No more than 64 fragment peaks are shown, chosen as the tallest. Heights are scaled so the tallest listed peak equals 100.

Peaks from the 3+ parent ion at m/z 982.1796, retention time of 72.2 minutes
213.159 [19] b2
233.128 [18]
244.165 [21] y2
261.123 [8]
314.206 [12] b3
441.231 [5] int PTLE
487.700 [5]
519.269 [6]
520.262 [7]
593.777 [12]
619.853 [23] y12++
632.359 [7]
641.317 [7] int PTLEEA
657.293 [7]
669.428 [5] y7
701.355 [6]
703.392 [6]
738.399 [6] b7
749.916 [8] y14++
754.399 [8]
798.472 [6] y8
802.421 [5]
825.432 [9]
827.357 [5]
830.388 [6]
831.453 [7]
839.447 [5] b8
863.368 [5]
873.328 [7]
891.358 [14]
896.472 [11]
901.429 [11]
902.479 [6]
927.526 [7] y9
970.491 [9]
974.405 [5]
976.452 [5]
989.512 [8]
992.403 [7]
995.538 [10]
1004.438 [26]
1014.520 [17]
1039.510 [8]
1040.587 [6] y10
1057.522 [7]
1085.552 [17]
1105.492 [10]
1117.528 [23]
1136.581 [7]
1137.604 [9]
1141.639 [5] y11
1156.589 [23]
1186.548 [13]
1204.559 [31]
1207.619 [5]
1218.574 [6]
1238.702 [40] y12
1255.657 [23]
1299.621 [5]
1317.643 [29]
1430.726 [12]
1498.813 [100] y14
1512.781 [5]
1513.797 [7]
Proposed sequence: VITPPETTM[Oxidation]SM[Oxidation]IIPYPTLEEAIAAVPK
Assignment confidence: 50%
Lower-ranked matches: VITPPETTMSM[Oxidation]IIP[Oxidation]YPTLEEAIAAVPK [40%]
The fragments leave the site open.
Source protein: Putative glycolate oxidase, subunit GlcD (HMP0721_1530, E6MHP5) | Protein positions: 219-245 | Taxon: Pseudoramibacter alactolyticus

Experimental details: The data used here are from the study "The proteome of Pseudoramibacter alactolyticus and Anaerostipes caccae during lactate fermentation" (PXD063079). Species listed for the study: Anaerostipes caccae and Pseudoramibacter alactolyticus. Mid-exponential cell pellets lysed by bead beating in deoxycholate/B-PER, TCA precipitation, reduction/alkylation, trypsin digestion, C18 tip cleanup; label-free nanoLC-MS/MS on Q Exactive, C18, positive mode, Top10 DDA. The sample: material: cells; time: mid-exponential phase. The enzyme used for digestion was trypsin. Data were collected with HCD fragmentation on Q Exactive.